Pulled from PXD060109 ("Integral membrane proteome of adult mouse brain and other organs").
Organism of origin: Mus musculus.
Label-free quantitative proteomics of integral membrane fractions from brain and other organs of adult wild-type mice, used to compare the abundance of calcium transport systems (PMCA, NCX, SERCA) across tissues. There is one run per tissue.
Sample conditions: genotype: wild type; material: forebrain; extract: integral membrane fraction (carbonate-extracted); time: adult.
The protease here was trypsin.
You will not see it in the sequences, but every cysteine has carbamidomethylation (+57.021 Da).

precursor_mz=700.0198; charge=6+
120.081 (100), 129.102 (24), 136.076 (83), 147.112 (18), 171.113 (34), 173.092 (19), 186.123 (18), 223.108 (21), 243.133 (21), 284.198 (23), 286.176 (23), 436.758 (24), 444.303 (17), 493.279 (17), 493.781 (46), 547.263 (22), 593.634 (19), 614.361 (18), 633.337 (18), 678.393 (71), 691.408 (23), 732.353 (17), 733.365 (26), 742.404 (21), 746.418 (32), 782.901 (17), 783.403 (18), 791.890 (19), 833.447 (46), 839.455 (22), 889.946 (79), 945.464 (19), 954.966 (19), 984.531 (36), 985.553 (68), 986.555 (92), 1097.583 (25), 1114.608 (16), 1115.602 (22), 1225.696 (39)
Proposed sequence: AIRYEISPDKEYVLFSYNVEPVYQHSHTGYYVLSK, 90%
Chemical formula: C196H284N46O57; Order not shown by the fragments: A1-E5, P8-Y12, F15-E20, P21-V22, Y23-S34
Ion assignments: {"120.081": "F immonium", "129.102": "y1-H2O", "136.076": "Y immonium", "147.112": "y1", "593.634": "y15+++", "633.337": "b5", "732.353": "internal PDKEYV", "733.365": "b12++", "746.418": "b6", "782.901": "b13++", "783.403": "b13++ M+1", "791.890": "y13++", "833.447": "b7", "839.455": "b14++", "889.946": "y15++", "945.464": "y16-H2O++"}